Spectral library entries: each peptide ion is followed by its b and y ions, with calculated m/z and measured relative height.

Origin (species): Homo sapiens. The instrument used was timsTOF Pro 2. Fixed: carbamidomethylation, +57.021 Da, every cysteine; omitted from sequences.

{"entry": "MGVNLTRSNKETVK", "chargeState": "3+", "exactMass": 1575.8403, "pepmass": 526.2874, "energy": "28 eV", "msms": [[246.181,29,"y2"],[476.271,25,"y4"],[481.275,40,"y8 2+"],[515.265,26,"b5"],[531.799,23,"y9 2+"],[588.341,33,"y10 2+"],[615.817,3,"b11 2+"],[616.312,46,"b6"],[645.362,74,"y11 2+"],[694.896,41,"y12 2+"],[715.875,35,"b13 2+"],[723.407,100,"y13 2+"],[1062.590,17,"y9"]]}

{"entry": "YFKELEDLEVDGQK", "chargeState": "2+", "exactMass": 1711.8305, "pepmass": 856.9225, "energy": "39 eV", "msms": [[311.139,35,"b2"],[332.193,58,"y3"],[439.234,31,"b3"],[447.220,47,"y4"],[546.288,61,"y5"],[568.277,57,"b4"],[675.331,100,"y6"],[681.361,46,"b5"],[788.415,49,"y7"],[810.403,57,"b6"],[903.442,31,"y8"],[925.430,69,"b7"],[1032.484,31,"y9"],[1038.514,28,"b8"],[1145.568,23,"y10"],[1266.625,53,"b10"],[1274.611,38,"y11"],[1381.652,27,"b11"],[1402.706,37,"y12"]]}

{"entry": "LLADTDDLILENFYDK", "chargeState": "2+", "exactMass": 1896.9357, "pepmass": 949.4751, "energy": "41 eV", "msms": [[298.213,61,"b3"],[413.239,47,"b4"],[514.287,58,"b5"],[572.271,33,"y4"],[629.314,89,"b6"],[686.314,53,"y5"],[744.341,80,"b7"],[815.357,57,"y6"],[857.425,48,"b8"],[928.441,77,"y7"],[970.509,100,"b9"],[1041.525,66,"y8"],[1083.593,41,"b10"],[1154.609,50,"y9"],[1269.636,17,"y10"],[1384.663,55,"y11"],[1485.711,35,"y12"],[1600.738,52,"y13"],[1671.775,32,"y14"]]}

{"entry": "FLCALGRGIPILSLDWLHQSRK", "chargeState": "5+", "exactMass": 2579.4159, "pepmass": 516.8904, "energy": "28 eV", "msms": [[328.185,86,"y5 2+"],[384.727,100,"y6 2+"],[390.246,47,"y3"],[421.190,56,"b3"],[438.231,98,"b8 2+"],[477.767,53,"y7 2+"],[492.228,62,"b4"],[494.773,61,"b9 2+"],[518.305,61,"y4"],[535.281,70,"y8 2+"],[543.300,56,"b10 2+"],[591.823,62,"y9 2+"],[635.339,88,"y10 2+"],[655.363,97,"y5"],[691.881,89,"y11 2+"],[748.423,100,"y12 2+"],[768.448,42,"y6"],[875.456,45,"b8"],[954.527,40,"y7"],[988.540,83,"b9"],[988.563,31,"y17 2+"],[1069.554,53,"y8"]]}

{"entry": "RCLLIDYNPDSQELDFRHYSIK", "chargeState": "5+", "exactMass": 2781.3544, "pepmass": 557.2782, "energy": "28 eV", "msms": [[317.139,45,"b2"],[402.230,61,"y6 2+"],[430.223,93,"b3"],[475.764,57,"y7 2+"],[533.277,12,"y8 2+"],[543.307,45,"b4"],[573.292,45,"b9 2+"],[589.819,51,"y9 2+"],[647.351,69,"y5"],[654.341,67,"y10 2+"],[656.391,68,"b5"],[718.370,45,"y11 2+"],[761.886,53,"y12 2+"],[771.418,100,"b6"],[819.400,14,"y13 2+"],[859.414,27,"b14 2+"],[867.926,56,"y14 2+"],[924.947,34,"y15 2+"],[934.482,52,"b7"],[1048.524,48,"b8"],[1065.548,26,"y8"],[1178.632,16,"y9"],[1218.574,28,"b19 2+"]]}

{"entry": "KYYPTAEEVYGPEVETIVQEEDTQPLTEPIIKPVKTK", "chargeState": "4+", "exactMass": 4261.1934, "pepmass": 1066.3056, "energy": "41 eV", "msms": [[455.229,64,"b3"],[491.729,71,"b8 2+"],[512.350,67,"y9 2+"],[541.264,56,"b9 2+"],[572.377,60,"y5"],[622.795,91,"b10 2+"],[651.306,100,"b11 2+"],[732.463,48,"y13 2+"],[764.354,15,"b13 2+"],[796.493,59,"y14 2+"],[813.556,30,"y7"],[813.888,64,"b14 2+"],[853.409,60,"b7"],[878.409,60,"b15 2+"],[928.933,23,"b16 2+"],[985.475,57,"b17 2+"],[1033.573,44,"y18 2+"],[1035.009,57,"b18 2+"],[1081.520,36,"b9"],[1097.602,49,"y19 2+"],[1147.136,57,"y20 2+"],[1203.678,60,"y21 2+"],[1228.081,24,"b21 2+"],[1244.583,21,"b10"],[1254.202,51,"y22 2+"],[1318.723,29,"y23 2+"],[1368.257,38,"y24 2+"],[1481.305,58,"y26 2+"],[1509.816,51,"y27 2+"]]}

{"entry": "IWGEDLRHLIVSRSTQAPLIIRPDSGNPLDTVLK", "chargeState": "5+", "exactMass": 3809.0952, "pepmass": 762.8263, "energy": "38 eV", "msms": [[260.197,54,"y2"],[300.171,42,"b2"],[359.265,28,"y3"],[393.242,49,"y7 2+"],[460.313,48,"y4"],[486.235,38,"b4"],[504.257,60,"b8 2+"],[560.799,100,"b9 2+"],[575.340,45,"y5"],[601.262,57,"b5"],[617.341,30,"b10 2+"],[688.424,7,"y6"],[706.381,38,"y13 2+"],[762.923,37,"y14 2+"],[785.477,41,"y7"],[819.465,73,"y15 2+"],[831.957,36,"b14 2+"],[870.447,20,"b7"],[876.007,64,"y16 2+"],[899.520,16,"y8"],[924.533,41,"y17 2+"],[946.510,32,"b16 2+"],[956.541,20,"y9"],[982.029,64,"b17 2+"],[1007.506,22,"b8"],[1043.573,27,"y10"],[1087.097,22,"b19 2+"],[1118.121,32,"y21 2+"],[1120.590,16,"b9"],[1143.640,30,"b20 2+"],[1158.600,20,"y11"],[1255.653,36,"y12"]]}